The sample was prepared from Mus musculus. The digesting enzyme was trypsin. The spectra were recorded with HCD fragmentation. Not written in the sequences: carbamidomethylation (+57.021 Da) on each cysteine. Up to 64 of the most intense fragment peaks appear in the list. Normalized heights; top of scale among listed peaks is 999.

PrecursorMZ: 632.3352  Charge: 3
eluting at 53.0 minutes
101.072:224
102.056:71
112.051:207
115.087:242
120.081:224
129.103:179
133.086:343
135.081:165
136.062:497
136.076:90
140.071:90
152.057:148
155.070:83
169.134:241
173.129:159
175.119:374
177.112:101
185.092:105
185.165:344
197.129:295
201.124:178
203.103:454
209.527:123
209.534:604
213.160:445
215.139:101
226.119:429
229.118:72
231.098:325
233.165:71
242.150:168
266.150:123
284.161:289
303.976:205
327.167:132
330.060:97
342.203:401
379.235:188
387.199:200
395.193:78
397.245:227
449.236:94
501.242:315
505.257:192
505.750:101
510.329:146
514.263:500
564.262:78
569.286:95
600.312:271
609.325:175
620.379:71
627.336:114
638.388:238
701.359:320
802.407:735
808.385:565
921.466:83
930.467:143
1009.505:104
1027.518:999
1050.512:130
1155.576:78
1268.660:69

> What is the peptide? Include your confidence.
TEPVSILQPQTTVNPDR [0.99]

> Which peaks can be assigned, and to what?
mz,ion
1027.518,y9
802.407,y7
514.263,y9 2+
203.103,a2
175.119,y1
231.098,b2
701.359,y6
501.242,y4
284.161,PVS internal
600.312,y5
638.388,PVSILQ internal
397.245,PVSI internal
101.072,Q immonium
387.199,y3
505.257,y9-H2O 2+
609.325,b6-H2O
510.329,PVSIL internal
930.467,y8
327.167,PQT internal
266.150,PVS-H2O internal
627.336,b6
1009.505,y9-H2O
505.750,y9-NH3 2+
569.286,y10-H2O 2+
1155.576,y10
102.056,E immonium
1268.660,y11